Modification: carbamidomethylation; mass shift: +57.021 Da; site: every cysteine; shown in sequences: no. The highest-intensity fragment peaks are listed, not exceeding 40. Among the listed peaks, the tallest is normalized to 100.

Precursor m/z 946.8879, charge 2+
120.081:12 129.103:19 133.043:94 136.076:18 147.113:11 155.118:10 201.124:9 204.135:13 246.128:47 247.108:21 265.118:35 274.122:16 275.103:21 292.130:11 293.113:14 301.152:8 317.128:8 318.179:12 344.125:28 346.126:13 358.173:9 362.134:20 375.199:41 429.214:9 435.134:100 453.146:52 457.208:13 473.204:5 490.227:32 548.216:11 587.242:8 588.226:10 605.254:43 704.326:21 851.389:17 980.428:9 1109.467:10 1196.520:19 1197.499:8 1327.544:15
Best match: EYCIMSEEFVDDGNGK (confident)
Modified residues: only the fixed ones; Chemical formula: C79H117N19O31S2; Theoretical neutral mass: 1891.7604 Da; Matched intensity: 84%; Cleavages seen: 14 of 15; Species: Neurospora crassa; Observed mass: 1891.761 Da; Order taken from the database: E1-Y2
Fragment annotation: 120.081 imm. F; 129.103 y1-H2O; 133.043 imm. C(cam); 136.076 imm. Y; 147.113 y1; 204.135 y2; 246.128 int(CI-CO); 265.118 a2; 274.122 int(CI); 275.103 b2-H2O; 293.113 b2; 301.152 y3-NH3; 318.179 y3; 346.126 int(SEE); 358.173 y4-NH3; 375.199 y4; 435.134 b3-H2O; 453.146 b3; 473.204 y5-NH3; 490.227 y5; 548.216 b4-H2O; 587.242 y6-H2O; 588.226 y6-NH3; 605.254 y6; 704.326 y7; 851.389 y8; 980.428 y9; 1109.467 y10; 1196.520 y11; 1327.544 y12

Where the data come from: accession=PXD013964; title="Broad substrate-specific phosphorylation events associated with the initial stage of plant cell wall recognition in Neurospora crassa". Source organism: Neurospora crassa. Experimental condition: strain: FGSC 2489; genotype: wild type; medium: Vogel's salts, pre-grown on 2% sucrose; treatment: cellobiose; dose: 0.5%; time: 2 minute. Digested with trypsin. Source instrument: Q Exactive.